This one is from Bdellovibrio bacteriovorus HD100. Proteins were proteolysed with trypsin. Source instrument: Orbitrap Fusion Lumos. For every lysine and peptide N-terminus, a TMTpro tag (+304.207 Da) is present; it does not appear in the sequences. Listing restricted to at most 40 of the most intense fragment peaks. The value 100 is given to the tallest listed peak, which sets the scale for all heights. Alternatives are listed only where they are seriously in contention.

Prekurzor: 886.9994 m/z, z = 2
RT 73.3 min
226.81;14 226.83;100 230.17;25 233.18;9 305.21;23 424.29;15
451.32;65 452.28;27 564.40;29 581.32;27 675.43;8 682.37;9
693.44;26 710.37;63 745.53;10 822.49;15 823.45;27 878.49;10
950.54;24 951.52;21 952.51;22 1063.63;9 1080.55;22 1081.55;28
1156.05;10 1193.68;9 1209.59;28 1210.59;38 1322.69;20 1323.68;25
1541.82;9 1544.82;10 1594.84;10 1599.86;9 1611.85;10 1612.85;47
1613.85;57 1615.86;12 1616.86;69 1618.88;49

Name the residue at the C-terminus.
Lysine [K].

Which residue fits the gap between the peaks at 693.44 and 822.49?
The spacing of 129.05 matches glutamate (E), whose residue mass is 129.04.

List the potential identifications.
FEEIQEEIK [almost certain, 99%]

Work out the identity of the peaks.
451.32 y1 | 564.40 y2 | 693.44 y3 | 822.49 y4 | 950.54 y5 | 1063.63 y6 | 452.28 b1 | 581.32 b2 | 710.37 b3 | 823.45 b4 | 1080.55 b6 | 1209.59 b7 | 1322.69 b8 | 675.43 y3-H2O | 424.29 a1 | 682.37 a3 | 878.49 precursor-NH3²⁺ | 305.21 cleaved tag | 1081.55 b6 iso1 | 1210.59 b7 iso1

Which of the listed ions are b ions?
b1, b2, b3, b4, b6, b7 and b8.

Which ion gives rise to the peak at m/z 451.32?
The peak at m/z 451.32 comes from y1, that is, the last residue (K), charge 1+.